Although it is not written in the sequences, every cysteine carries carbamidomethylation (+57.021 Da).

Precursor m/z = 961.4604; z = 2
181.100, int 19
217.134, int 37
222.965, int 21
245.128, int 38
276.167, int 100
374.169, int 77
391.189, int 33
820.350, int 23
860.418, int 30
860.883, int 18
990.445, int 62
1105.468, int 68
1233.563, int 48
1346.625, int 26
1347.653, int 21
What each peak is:
217.13 → internal PF-CO
245.13 → internal PF
276.17 → y2
374.17 → y3-NH3
391.19 → y3
820.35 → y7
860.42 → y15 2+
990.45 → y9
1105.47 → y10
1233.56 → y11
Peptide call: TTPFEIKDGIEANDDTR (prob. 0.90)
Calculated mass: 1920.9065 Da; Mass error: -0.1 ppm; Share of listed intensity explained: 83%; Cleavages seen: 7 of 16; Taxon: Streptococcus pneumoniae; Residues whose order the peaks leave open: P3-I6, G9-I10, E11-D14, T16-R17

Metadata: Species listed for the study: Streptococcus pneumoniae TIGR4 and Streptococcus pneumoniae D39. Protease for the digest: trypsin. Tandem mass spectra were obtained on Q Exactive HF.